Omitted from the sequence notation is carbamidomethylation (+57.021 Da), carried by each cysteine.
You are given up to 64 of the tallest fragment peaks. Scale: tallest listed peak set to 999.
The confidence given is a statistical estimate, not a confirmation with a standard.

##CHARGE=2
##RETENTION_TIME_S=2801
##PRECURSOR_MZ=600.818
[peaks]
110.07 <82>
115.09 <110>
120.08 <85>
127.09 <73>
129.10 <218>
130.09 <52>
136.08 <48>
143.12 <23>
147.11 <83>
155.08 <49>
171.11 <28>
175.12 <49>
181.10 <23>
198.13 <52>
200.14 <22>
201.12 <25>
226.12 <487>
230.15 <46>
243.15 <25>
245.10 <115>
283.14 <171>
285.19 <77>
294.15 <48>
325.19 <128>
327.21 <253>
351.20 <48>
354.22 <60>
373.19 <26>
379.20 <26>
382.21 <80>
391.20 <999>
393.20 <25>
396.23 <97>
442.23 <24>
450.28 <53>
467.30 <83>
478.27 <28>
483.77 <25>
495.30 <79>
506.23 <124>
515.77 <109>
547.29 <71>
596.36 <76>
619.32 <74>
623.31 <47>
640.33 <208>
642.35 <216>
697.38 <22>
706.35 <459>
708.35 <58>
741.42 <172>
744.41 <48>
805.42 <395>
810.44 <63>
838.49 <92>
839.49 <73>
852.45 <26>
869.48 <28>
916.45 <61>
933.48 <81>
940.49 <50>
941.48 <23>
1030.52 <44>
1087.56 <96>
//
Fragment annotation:
147.11 → y1 +K
294.15 → y2 +M[+15.9949]
391.20 → y3 +P
506.23 → y4 +D
619.32 → y5 +L
706.35 → y6 +S
805.42 → y7 +V
933.48 → y8 +Q
1030.52 → y9 +P
515.77 → y9²⁺
1087.56 → y10 +G
171.11 → b2 +LG
396.23 → b4 +PQ
495.30 → b5 +V
810.44 → b8 +SLD
129.10 → y1-H2O
130.09 → y1-NH3
230.15 → y2-CH4SO
327.21 → y3-CH4SO
373.19 → y3-H2O
442.23 → y4-CH4SO
642.35 → y6-CH4SO
741.42 → y7-CH4SO
869.48 → y8-CH4SO
916.45 → y8-NH3
483.77 → y9-CH4SO²⁺
379.20 → b4-NH3
478.27 → b5-NH3
143.12 → a2
467.30 → a5
127.09 → GP-CO internal
155.08 → GP internal
198.13 → PQ-CO internal
201.12 → SL internal
226.12 → PQ internal
245.10 → PM[+15.9949] internal
283.14 → GPQ internal
325.19 → PQV internal
382.21 → GPQV internal
640.33 → PQVSLD internal
Top hit: LGPQVSLDPM[+15.9949]K [99%]
Modified residues: oxidation on M10
Formula: C52H89N13O17S
Share of listed intensity explained: 81%
Bonds covered: 10 of 10
Protein: Lysyl oxidase homolog 2 (LOXL2, Q9Y4K0)
Location: 277-287
Precursor neutral mass: 1199.621 Da
Order taken from the database: none

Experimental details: organism=Homo sapiens. Protease: trypsin. Fragmentation: HCD.